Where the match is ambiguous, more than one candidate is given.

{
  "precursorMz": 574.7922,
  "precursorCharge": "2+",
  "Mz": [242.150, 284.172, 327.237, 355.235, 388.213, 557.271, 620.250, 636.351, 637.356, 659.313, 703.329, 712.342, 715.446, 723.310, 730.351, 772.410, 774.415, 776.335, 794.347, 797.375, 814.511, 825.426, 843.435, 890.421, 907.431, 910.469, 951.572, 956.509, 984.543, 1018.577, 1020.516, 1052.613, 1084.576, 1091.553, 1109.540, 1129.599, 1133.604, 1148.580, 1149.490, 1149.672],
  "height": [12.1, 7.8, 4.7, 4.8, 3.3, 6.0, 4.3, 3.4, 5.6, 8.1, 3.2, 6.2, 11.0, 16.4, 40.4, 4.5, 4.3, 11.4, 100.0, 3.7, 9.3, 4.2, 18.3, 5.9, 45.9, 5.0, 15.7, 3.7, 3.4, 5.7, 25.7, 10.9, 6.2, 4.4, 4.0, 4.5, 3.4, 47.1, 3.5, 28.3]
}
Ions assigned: 242.150 -> b3; 284.172 -> y2; 327.237 -> a4; 355.235 -> b4; 659.313 -> y5-64; 723.310 -> y5; 730.351 -> y6-64; 776.335 -> y6-18; 794.347 -> y6; 843.435 -> y7-64; 907.431 -> y7; 1020.516 -> y8; 1091.553 -> y9; 1148.580 -> precursor
Peptide: GALIAM[Oxidation]YEHK - 99%
Mods: oxidation on M6
Chemical formula: C51H81N13O15S
Calculated mass: 1147.5696 Da
Backbone bonds with an ion: 6 of 9
Protein match: Glucose-6-phosphate isomerase (Gpi, P06745)
Residues: 488-497
Taxon: Mus musculus
Precursor neutral mass: 1147.570 Da
Residues whose order the peaks leave open: M6-E8, H9-K10

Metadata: The biological source of the sample is Mus musculus. The study examines the role of Lima1 in mouse embryos and pluripotent stem cells, including its control by the naive pluripotency circuit and its function in membrane blebbing and mitochondrial energetics. This proteomics dataset identifies potential Lima1 interactors by proximity-dependent biotinylation followed by enrichment of biotinylated peptides. Recorded for this sample: treatment: proximity-dependent biotinylation of Lima1 interactors; extract: anti-biotin antibody enrichment of biotinylated peptides. Cleaved with trypsin. The data come from timsTOF Pro. Charge deconvolution was applied to those fragments whose charge was readable.